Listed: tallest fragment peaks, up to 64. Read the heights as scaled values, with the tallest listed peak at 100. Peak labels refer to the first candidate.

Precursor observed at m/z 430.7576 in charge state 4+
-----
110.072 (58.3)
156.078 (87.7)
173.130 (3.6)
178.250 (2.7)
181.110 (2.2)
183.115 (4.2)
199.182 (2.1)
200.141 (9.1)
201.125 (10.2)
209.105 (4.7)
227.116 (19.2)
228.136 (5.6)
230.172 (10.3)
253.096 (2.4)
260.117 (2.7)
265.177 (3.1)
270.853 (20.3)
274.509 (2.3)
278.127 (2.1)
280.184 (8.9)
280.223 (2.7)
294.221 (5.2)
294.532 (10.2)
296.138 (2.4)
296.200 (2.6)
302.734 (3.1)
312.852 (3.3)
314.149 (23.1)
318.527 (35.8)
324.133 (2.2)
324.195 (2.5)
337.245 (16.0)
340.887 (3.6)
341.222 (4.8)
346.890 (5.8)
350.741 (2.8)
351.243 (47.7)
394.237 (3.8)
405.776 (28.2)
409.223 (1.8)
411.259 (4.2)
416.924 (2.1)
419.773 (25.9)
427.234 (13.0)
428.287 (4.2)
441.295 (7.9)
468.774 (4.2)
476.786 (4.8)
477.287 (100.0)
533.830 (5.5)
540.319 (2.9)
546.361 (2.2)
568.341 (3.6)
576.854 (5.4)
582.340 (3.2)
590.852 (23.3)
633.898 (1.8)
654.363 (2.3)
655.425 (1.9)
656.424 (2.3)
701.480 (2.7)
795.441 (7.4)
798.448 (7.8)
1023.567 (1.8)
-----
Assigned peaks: immonium H 110.072, y1 156.078, int LS-CO 173.130, int LS-H2O 183.115, int IN-CO 200.141, int LS 201.125, y2-H2O 209.105, y2 227.116, int IN 228.136, tag ion 230.172, int HD 253.096, b3^3 280.184, b1^2 294.221, y3-H2O 296.138, y3 314.149, b4^3 318.527, int INL 341.222, b2^2 351.243, b6^3 394.237, y4-H2O 409.223, b3-NH3^2 411.259, b3^2 419.773, y4 427.234, b4-NH3^2 468.774, b4^2 477.287, b5^2 533.830, y5 540.319, b6-NH3^2 582.340, b6^2 590.852, y6 654.363, b2 701.480
Best hit: (tmt)-K(tmt)NHDINLLSAH
Chance of being right: 0.99
PTMs: a TMT 6/10/11-plex tag on the N-terminus and a TMT 6/10/11-plex tag on K1 | Calculated mass: 1718.9833 Da | Precursor error: +10.4 ppm | Backbone bonds with an ion: 10 of 10 | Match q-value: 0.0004 | Measured neutral mass: 1719.001 Da

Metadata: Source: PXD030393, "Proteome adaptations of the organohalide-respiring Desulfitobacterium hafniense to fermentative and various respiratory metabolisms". The sample material stems from Desulfitobacterium hafniense DCB-2. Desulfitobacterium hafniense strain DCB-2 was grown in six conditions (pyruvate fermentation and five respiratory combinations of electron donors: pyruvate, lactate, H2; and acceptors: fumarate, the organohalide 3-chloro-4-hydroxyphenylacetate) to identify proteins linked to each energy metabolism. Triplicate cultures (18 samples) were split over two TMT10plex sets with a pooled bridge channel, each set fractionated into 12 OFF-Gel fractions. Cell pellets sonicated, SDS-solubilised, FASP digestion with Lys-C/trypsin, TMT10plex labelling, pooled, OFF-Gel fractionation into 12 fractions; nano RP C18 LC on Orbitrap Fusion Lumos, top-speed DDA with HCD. Sample details: strain: DCB-2; material: cells; extract: OFF-Gel peptide fraction; fraction: 10. The sample was digested using trypsin. Setup: Orbitrap Fusion Lumos, HCD.